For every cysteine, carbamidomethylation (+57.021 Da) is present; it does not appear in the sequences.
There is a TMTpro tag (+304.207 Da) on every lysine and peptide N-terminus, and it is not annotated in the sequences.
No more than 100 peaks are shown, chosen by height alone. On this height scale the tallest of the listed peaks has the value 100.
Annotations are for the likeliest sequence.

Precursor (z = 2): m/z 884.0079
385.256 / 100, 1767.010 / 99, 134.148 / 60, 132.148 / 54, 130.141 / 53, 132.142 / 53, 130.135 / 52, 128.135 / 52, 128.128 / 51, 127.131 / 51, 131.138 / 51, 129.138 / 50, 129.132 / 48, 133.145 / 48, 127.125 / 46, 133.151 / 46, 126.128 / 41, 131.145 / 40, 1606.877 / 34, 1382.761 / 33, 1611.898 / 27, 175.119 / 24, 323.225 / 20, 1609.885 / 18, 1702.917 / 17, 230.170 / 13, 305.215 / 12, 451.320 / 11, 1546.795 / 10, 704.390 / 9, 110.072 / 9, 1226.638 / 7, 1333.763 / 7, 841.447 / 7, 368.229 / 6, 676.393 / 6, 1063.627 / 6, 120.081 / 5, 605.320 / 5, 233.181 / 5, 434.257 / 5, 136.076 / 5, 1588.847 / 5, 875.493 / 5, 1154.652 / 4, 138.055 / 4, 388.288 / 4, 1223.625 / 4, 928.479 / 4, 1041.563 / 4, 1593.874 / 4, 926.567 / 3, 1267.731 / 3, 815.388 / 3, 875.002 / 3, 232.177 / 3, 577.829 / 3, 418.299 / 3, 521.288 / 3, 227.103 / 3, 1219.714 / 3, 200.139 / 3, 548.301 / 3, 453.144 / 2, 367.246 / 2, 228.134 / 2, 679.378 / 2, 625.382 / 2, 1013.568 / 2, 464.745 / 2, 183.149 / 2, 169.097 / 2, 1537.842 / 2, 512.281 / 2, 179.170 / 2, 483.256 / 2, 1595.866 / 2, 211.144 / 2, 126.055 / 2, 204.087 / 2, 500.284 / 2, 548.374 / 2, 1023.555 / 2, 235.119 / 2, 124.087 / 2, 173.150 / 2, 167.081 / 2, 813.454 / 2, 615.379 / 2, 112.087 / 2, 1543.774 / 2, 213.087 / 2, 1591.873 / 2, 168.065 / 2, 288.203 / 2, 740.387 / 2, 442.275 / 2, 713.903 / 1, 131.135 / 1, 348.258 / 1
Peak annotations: 175.119 [y1]; 288.203 [y2]; 385.256 [y3]; 500.284 [y4]; 926.567 [y8]; 1063.627 [y9]; 1219.714 [y11]; 1333.763 [y12]; 434.257 [b1]; 548.301 [b2]; 605.320 [b3]; 704.390 [b4]; 841.447 [b5]; 928.479 [b6]; 464.745 [b6++]; 1041.563 [b7]; 521.288 [b7++]; 1154.652 [b8]; 577.829 [b8++]; 1267.731 [b9]; 1382.761 [b10]; 367.246 [y3-H2O]; 368.229 [y3-NH3]; 483.256 [y4-NH3]; 1023.555 [b7-H2O]; 512.281 [b7-H2O++]; 676.393 [a4]; 813.454 [a5]; 1013.568 [a7]; 875.002 [p-H2O++]; 875.493 [p-NH3++]; 1767.010 [p]; 110.072 [immonium H]; 112.087 [immonium R-NH3]; 305.215 [intact tag]; 126.128 [reporter ion]; 127.125 [reporter ion]; 127.131 [reporter ion]; 128.128 [reporter ion]; 128.135 [reporter ion]; 129.132 [reporter ion]; 129.138 [reporter ion]; 130.135 [reporter ion]; 130.141 [reporter ion]; 131.135 [reporter ion]; 131.138 [reporter ion]; 131.145 [reporter ion]; 132.142 [reporter ion]; 132.148 [reporter ion]; 133.145 [reporter ion]; 133.151 [reporter ion]; 134.148 [reporter ion]
Peptide candidates: {"ENGVHSLLIDPLR": "99%"}
Modifications: only the fixed ones; Theoretical neutral mass: 1766.0011 Da; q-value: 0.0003; Protein: Myopalladin (MYPN, A0A9F5MU78); Species: Python bivittatus; Measured neutral mass: 1766.001 Da; Stretches of unproven order: none

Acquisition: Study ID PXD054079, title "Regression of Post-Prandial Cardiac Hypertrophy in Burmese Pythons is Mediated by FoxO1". The sample derives from Python bivittatus. The sample: material: heart ventricle tissue; mixed: pooled feeding timepoints (TMT multiplex). The sample was digested using trypsin. Spectra were acquired on Q Exactive HF-X. Fragment m/z values are singly charged equivalents where a charge could be assigned, and as recorded otherwise.